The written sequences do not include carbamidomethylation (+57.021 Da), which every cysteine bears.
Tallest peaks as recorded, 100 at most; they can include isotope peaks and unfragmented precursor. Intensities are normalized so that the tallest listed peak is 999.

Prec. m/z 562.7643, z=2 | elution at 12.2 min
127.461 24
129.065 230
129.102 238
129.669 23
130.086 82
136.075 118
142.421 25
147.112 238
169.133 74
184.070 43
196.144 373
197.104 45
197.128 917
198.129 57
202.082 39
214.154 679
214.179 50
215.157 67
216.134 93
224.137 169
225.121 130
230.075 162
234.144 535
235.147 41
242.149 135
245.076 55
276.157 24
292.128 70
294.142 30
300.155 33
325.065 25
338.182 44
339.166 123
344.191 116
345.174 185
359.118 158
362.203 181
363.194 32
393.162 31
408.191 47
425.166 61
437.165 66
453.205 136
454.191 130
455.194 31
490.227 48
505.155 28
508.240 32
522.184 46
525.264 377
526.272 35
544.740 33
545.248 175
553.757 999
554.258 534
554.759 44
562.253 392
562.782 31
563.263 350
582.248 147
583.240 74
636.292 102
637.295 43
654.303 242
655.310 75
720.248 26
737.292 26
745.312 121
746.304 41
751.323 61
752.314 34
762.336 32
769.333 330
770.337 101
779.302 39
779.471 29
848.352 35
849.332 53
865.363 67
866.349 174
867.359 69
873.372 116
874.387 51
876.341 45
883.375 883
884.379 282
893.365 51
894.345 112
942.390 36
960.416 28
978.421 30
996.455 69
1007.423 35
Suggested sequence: QINDEYQSK
Confidence: confident
Modifications: none
Molecular formula: C47H73N13O19
Error: -0.5 ppm
Taxon: Caenorhabditis elegans
Observed mass: 1123.514 Da
Peaks accounted for: 147.112 (y(1)), 234.144 (y(2)), 362.203 (y(3)), 525.264 (y(4)), 654.303 (y(5)), 769.333 (y(6)), 883.375 (y(7)), 996.455 (y(8)), 242.149 (b(2)), 129.102 (y(1)-H2O), 130.086 (y(1)-NH3), 216.134 (y(2)-H2O), 344.191 (y(3)-H2O), 345.174 (y(3)-NH3), 508.240 (y(4)-NH3), 636.292 (y(5)-H2O), 751.323 (y(6)-H2O), 865.363 (y(7)-H2O), 866.349 (y(7)-NH3), 224.137 (b(2)-H2O), 225.121 (b(2)-NH3), 338.182 (b(3)-H2O), 339.166 (b(3)-NH3), 453.205 (b(4)-H2O), 454.191 (b(4)-NH3), 582.248 (b(5)-H2O), 745.312 (b(6)-H2O), 873.372 (b(7)-H2O), 214.154 (a(2)), 553.757 (prec-H2O²⁺), 202.082 (int ND-CO), 230.075 (int ND), 245.076 (int DE), 292.128 (int YQ), 359.118 (int NDE), 522.184 (int NDEY), 136.075 (imm. Y), 215.157 (a(2) iso1), 235.147 (y(2) iso1), 455.194 (b(4)-NH3 iso1), 526.272 (y(4) iso1), 554.258 (prec-H2O²⁺ iso1), 554.759 (prec-H2O²⁺ iso2), 637.295 (y(5)-H2O iso1), 655.310 (y(5) iso1), 770.337 (y(6) iso1), 867.359 (y(7)-NH3 iso1), 884.379 (y(7) iso1)

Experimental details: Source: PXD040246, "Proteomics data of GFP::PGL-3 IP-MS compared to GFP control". The sample material stems from Caenorhabditis elegans. Sample details: material: embryos; treatment: heat stress (26 °C); extract: GFP-Trap immunoprecipitation. Enzymatic digestion was performed using trypsin. Instrument: Orbitrap Exploris 480; fragmentation: HCD.